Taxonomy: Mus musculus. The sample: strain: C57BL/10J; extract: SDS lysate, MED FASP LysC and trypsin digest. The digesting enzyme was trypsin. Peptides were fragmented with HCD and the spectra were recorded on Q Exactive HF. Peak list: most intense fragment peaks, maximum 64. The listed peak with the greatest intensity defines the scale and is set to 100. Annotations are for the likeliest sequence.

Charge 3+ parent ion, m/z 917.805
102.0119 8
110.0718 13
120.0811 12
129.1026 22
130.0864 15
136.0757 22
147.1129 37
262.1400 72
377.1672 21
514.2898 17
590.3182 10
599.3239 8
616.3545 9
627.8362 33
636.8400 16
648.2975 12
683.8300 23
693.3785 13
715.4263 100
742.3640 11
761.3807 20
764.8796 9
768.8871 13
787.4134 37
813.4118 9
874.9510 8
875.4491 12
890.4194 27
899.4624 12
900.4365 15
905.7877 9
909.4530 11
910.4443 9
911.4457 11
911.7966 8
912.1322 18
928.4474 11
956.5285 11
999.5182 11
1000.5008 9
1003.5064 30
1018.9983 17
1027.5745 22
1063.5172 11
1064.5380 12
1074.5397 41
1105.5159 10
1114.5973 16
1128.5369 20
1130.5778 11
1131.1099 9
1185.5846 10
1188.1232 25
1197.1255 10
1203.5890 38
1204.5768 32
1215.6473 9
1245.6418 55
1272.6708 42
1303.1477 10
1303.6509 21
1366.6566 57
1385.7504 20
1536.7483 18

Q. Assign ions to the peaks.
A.
147.1129: y1
262.1400: y2
377.1672: y3
648.2975: y5
761.3807: y6
890.4194: y7
1003.5064: y8
1074.5397: y9
1203.5890: y10
1366.6566: y11
683.8300: y11^2
1536.7483: y13
768.8871: y13^2
1018.9983: y19^2
616.3545: b6
715.4263: b7
956.5285: b10
1027.5745: b11
514.2898: b11^2
1114.5973: b12
1215.6473: b13
1272.6708: b14
636.8400: b14^2
1385.7504: b15
693.3785: b15^2
874.9510: b18^2
1188.1232: b23^2
1245.6418: b24^2
1303.1477: b25^2
129.1026: y1-H2O
130.0864: y1-NH3
1185.5846: y10-H2O
1130.5778: y22-H2O^2
599.3239: b6-NH3
627.8362: b14-H2O^2
911.7966: prec-H2O^3
912.1322: prec-NH3^3
120.0811: imm. F
136.0757: imm. Y
875.4491: b18^2 M+1
1303.6509: b25^2 M+1

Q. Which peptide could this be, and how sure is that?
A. GLFRAAVPSGASTGIYEALELRDN(+0.98)DK
Confidence: 99%